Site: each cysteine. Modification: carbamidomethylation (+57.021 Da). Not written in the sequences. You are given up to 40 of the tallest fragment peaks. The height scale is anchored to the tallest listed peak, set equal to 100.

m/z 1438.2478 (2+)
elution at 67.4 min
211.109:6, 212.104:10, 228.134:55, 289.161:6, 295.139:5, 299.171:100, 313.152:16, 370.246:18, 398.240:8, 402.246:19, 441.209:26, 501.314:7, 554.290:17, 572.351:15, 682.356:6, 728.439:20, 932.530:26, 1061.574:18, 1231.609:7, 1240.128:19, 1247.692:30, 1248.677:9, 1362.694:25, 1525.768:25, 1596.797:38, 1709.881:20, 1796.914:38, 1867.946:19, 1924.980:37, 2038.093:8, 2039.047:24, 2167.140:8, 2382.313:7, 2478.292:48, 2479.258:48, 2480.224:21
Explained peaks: 299.171 -> b3; 228.134 -> b2; 2478.292 -> y24; 1796.914 -> y17; 1596.797 -> y15; 1924.980 -> y19; 1247.692 -> y12; 441.209 -> int(PNTQ); 932.530 -> y9; 1362.694 -> y13; 1525.768 -> y14; 728.439 -> y7; 1709.881 -> y16; 402.246 -> y3; 1867.946 -> y18; 1061.574 -> y10; 370.246 -> a4; 554.290 -> int(PNTQL); 313.152 -> int(PNT); 572.351 -> y5; 212.104 -> int(PN); 398.240 -> b4; 501.314 -> y4; 211.109 -> b2-17; 289.161 -> y2; 295.139 -> int(PNT-18)
Sequence: VQAVPNTQLGASLAYDSVEGFGVAVLNR
Confidence in the match: 99%
Modified residues: none
Elemental formula: C127H203N35O41
Bonds covered: 18 of 27
Precursor neutral mass: 2874.481 Da
Residues whose order the peaks leave open: V1-Q2, P5-L9, S17-V18, G20-F21, G22-V23, N27-R28

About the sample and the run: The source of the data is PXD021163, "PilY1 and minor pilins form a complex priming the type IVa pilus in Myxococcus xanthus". Organism of origin: Myxococcus xanthus DK 1622. Sample conditions: strain: DK1622 derivative. Proteolysis was carried out with trypsin. The mass spectrometer was Q Exactive.